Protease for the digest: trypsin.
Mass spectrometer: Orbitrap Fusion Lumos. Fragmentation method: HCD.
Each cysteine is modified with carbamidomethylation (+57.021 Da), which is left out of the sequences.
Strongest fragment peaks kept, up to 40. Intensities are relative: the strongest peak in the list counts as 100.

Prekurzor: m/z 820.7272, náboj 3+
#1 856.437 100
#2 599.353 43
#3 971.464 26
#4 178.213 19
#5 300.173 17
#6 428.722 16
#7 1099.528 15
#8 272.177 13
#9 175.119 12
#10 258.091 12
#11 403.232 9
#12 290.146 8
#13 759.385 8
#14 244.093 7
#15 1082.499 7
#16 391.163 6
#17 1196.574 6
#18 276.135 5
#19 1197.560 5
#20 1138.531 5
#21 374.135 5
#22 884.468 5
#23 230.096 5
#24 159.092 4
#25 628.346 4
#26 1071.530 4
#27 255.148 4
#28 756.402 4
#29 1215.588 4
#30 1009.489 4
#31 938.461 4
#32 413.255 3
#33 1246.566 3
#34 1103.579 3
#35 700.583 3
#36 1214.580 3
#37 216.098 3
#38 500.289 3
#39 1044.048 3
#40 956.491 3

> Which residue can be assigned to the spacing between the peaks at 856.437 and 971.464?
The gap comes to 115.027. The residue that fits is aspartate (D), residue mass 115.027.

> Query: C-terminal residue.
Residue: arginine (R).

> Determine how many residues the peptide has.
It contains 21 residues.

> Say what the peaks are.
175.119 (y1) | 290.146 (y2) | 403.232 (y3) | 599.353 (y5) | 759.385 (y6) | 856.437 (y7) | 428.722 (y7^2+) | 971.464 (y8) | 1099.528 (y9) | 300.173 (b2) | 413.255 (b3) | 500.289 (b4) | 628.346 (b5) | 756.402 (b6) | 884.468 (b7) | 1214.580 (b11) | 1082.499 (y9-NH3) | 1196.574 (b11-H2O) | 1197.560 (b11-NH3) | 272.177 (a2) | 216.098 (internal SQ) | 230.096 (internal PC-CO) | 244.093 (internal QD) | 258.091 (internal PC) | 276.135 (internal FQ) | 391.163 (internal FQD) | 159.092 (imm. W) | 1215.588 (b11 iso1)

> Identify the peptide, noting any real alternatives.
WLLSQQQADGSFQDPCPVLDR (0.99)

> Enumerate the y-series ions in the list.
y1, y2, y3, y5, y6, y7, y8 and y9.

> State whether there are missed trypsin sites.
None.

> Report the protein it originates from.
Uncharacterized protein (LOC721200, A0A1D5Q2R8), residues 1105 to 1125 (other genes whose proteins hold it: 1).

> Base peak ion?
The signal at m/z 856.437 corresponds to y7, namely the last 7 residues (PCPVLDR), charge 1+.